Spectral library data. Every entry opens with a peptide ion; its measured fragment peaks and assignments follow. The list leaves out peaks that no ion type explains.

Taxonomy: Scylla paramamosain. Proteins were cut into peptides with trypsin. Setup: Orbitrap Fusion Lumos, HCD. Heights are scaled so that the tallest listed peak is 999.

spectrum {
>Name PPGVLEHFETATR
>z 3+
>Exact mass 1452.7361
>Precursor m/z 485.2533
    102.055 : 26 <E immonium>
    110.072 : 745 <H immonium>
    112.087 : 27 <R-NH3 immonium>
    120.081 : 410 <F immonium>
    127.087 : 78 <internal PG-CO>
    129.103 : 103 <internal GV-CO>
    155.082 : 683 <internal PG>
    157.097 : 57 <internal GV>
    158.093 : 74 <y1-NH3>
    167.118 : 22 <a2>
    173.092 : 42 <internal TA>
    175.119 : 286 <y1>
    185.165 : 39 <internal VL-CO>
    195.113 : 27 <b2>
    213.160 : 32 <internal VL>
    215.139 : 31 <internal LE-CO>
    239.114 : 22 <internal EH-CO>
    243.134 : 66 <internal LE>
    249.099 : 101 <internal EH-H2O>
    249.124 : 62 <internal FE-CO>
    252.135 : 39 <b3>
    254.150 : 619 <internal PGV>
    257.140 : 81 <internal HF-CO>
    259.141 : 131 <y2-NH3>
    267.109 : 122 <internal EH>
    270.182 : 69 <internal GVL>
    276.167 : 65 <y2>
    277.119 : 62 <internal FE>
    285.135 : 112 <internal HF>
    323.208 : 84 <a4>
    330.178 : 52 <y3-NH3>
    347.204 : 111 <y3>
    351.203 : 126 <b4>
    360.156 : 27 <internal FET-H2O>
    362.183 : 30 <internal LEH-H2O>
    365.698 : 75 <b7++>
    367.235 : 110 <internal PGVL>
    378.167 : 35 <internal FET>
    380.194 : 99 <internal LEH>
    396.168 : 73 <internal EHF-H2O>
    414.178 : 72 <internal EHF>
    422.210 : 30 <y7-H2O++>
    430.242 : 27 <y4-H2O>
    431.215 : 361 <y7++>
    436.293 : 50 <a5>
    448.252 : 530 <y4>
    452.903 : 30 <y12+++>
    464.288 : 99 <b5>
    495.737 : 49 <y8++>
    496.278 : 129 <internal PGVLE>
    515.226 : 21 <internal HFET>
    527.263 : 23 <internal LEHF>
    552.279 : 104 <y9++>
    559.285 : 113 <y5-H2O>
    565.336 : 77 <a6>
    577.295 : 618 <y5>
    593.331 : 229 <b6>
    601.813 : 40 <y10++>
    621.318 : 27 <y11-H2O++>
    630.324 : 141 <y11++>
    633.337 : 128 <internal PGVLEH>
    678.850 : 87 <y12++>
    702.395 : 36 <a7>
    706.354 : 50 <y6-H2O>
    707.336 : 30 <y6-NH3>
    724.364 : 999 <y6>
    730.390 : 87 <b7>
    843.413 : 35 <y7-H2O>
    844.397 : 45 <y7-NH3>
    861.423 : 684 <y7>
    972.456 : 97 <y8-H2O>
    990.467 : 469 <y8>
    1085.540 : 25 <y9-H2O>
    1103.552 : 281 <y9>
    1202.620 : 30 <y10>
    1259.642 : 82 <y11>
}
Match confidence: secure

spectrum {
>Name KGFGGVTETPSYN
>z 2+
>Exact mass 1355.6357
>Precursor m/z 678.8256
    102.055 : 37 <E immonium>
    115.050 : 29 <y1-H2O>
    120.081 : 85 <F immonium>
    129.102 : 146 <internal GV-CO>
    133.061 : 344 <y1>
    136.076 : 999 <Y immonium>
    157.097 : 70 <internal GV>
    167.081 : 116 <internal PS-H2O>
    169.097 : 21 <b2-NH3>
    171.113 : 46 <internal TP-CO>
    181.097 : 19 <internal TP-H2O>
    185.092 : 139 <internal PS>
    199.107 : 35 <internal TP>
    201.123 : 29 <internal VT>
    203.102 : 21 <internal TE-CO>
    205.097 : 21 <internal GF>
    213.087 : 41 <internal TE-H2O>
    223.108 : 78 <internal SY-CO>
    231.097 : 32 <internal TE>
    251.103 : 57 <internal SY>
    268.129 : 33 <internal TPS-H2O>
    279.097 : 109 <y2-NH3>
    286.140 : 22 <internal TPS>
    296.124 : 178 <y2>
    314.135 : 22 <internal TET-H2O>
    316.166 : 24 <b3-NH3>
    319.140 : 37 <internal GFGG>
    330.144 : 70 <internal PSY-H2O>
    332.145 : 28 <internal TET>
    333.192 : 53 <b3>
    348.156 : 41 <internal PSY>
    390.214 : 70 <b4>
    447.236 : 39 <b5>
    463.181 : 71 <y4-NH3>
    480.208 : 101 <y4>
    518.308 : 113 <a6>
    528.293 : 34 <b6-H2O>
    546.303 : 142 <b6>
    619.356 : 21 <a7>
    629.341 : 60 <b7-H2O>
    647.351 : 97 <b7>
    748.400 : 50 <a8>
    758.382 : 36 <b8-H2O>
    776.393 : 155 <b8>
    849.446 : 64 <a9>
    859.430 : 123 <b9-H2O>
    877.441 : 185 <b9>
    1033.530 : 19 <a11>
    1043.514 : 143 <b11-H2O>
    1061.524 : 51 <b11>
}
Match confidence: secure

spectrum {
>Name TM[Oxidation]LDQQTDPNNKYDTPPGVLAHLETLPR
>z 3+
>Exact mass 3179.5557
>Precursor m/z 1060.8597
    101.071 : 149 <Q immonium>
    110.071 : 354 <H immonium>
    136.076 : 566 <Y immonium>
    175.119 : 191 <y1>
    185.092 : 286 <b2-CH4SO>
    231.080 : 118 <b2-H2O>
    249.090 : 999 <b2>
    252.134 : 169 <internal PPG>
    254.150 : 303 <internal PGV>
    255.145 : 415 <y2-NH3>
    272.172 : 414 <y2>
    298.176 : 114 <b3-CH4SO>
    322.187 : 242 <internal LAH>
    326.146 : 298 <internal PNN>
    327.130 : 168 <internal DPN>
    351.203 : 279 <internal PPGV>
    357.175 : 103 <internal LDQ>
    362.175 : 126 <b3>
    367.234 : 104 <internal PGVL>
    385.256 : 145 <y3>
    413.202 : 125 <b4-CH4SO>
    433.247 : 105 <y7++>
    454.241 : 251 <internal PNNK>
    464.286 : 145 <internal PPGVL>
    477.201 : 164 <b4>
    486.303 : 515 <y4>
    535.323 : 107 <internal PPGVLA>
    575.330 : 136 <internal PGVLAH>
    615.345 : 358 <y5>
    617.304 : 131 <internal PNNKY>
    651.880 : 126 <y12++>
    652.382 : 139 <y12++ M+1>
    700.406 : 201 <y13++>
    715.304 : 139 <b6-H2O>
    728.430 : 490 <y6>
    732.330 : 275 <internal PNNKYD>
    816.357 : 86 <b7-H2O>
    865.489 : 539 <y7>
    936.525 : 516 <y8>
    1049.610 : 382 <y9>
    1205.699 : 238 <y11>
    1302.753 : 729 <y12>
    1303.756 : 770 <y12 M+1>
    1382.787 : 124 <y13-NH3>
    1399.805 : 697 <y13>
    1400.808 : 761 <y13 M+1>
    1500.854 : 201 <y14>
    1501.856 : 269 <y14 M+1>
    1615.875 : 101 <y15>
    1616.883 : 159 <y15 M+1>
}
Match confidence: secure